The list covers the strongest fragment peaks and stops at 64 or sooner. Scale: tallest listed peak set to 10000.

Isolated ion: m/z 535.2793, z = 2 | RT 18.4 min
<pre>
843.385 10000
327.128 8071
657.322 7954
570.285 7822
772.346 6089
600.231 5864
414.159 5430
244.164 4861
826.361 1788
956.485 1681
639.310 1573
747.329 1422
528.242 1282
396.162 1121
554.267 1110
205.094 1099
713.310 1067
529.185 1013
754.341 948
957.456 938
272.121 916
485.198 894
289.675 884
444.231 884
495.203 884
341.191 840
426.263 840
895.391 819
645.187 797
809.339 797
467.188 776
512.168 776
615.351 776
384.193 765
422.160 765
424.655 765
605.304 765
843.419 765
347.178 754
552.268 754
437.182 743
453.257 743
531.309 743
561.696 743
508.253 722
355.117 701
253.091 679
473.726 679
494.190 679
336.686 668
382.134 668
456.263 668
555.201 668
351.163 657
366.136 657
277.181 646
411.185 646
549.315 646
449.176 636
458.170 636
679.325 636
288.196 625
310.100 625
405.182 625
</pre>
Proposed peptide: LLADSPNDPK (0.99)
Modified residues: none
Elemental formula: C46H76N12O17
Monoisotopic mass: 1068.5451 Da
Matched intensity: 55%
Bonds covered: 6 of 9
Precursor neutral mass: 1068.544 Da
Residues whose order the peaks leave open: P6-D8, P9-K10
Annotated peaks: 244.164 -> y_2; 327.128 -> int. PND; 414.159 -> int. DSPN; 552.268 -> y_5-H2O; 570.285 -> y_5; 639.310 -> y_6-H2O; 657.322 -> y_6; 754.341 -> y_7-H2O; 772.346 -> y_7; 826.361 -> y_8-NH3; 843.385 -> y_8; 956.485 -> y_9

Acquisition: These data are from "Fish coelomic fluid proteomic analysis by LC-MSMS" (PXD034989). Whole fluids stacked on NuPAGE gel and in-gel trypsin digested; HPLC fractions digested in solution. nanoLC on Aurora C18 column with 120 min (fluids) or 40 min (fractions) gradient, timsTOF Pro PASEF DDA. Digest: trypsin. The experiment used timsTOF Pro as its mass spectrometer.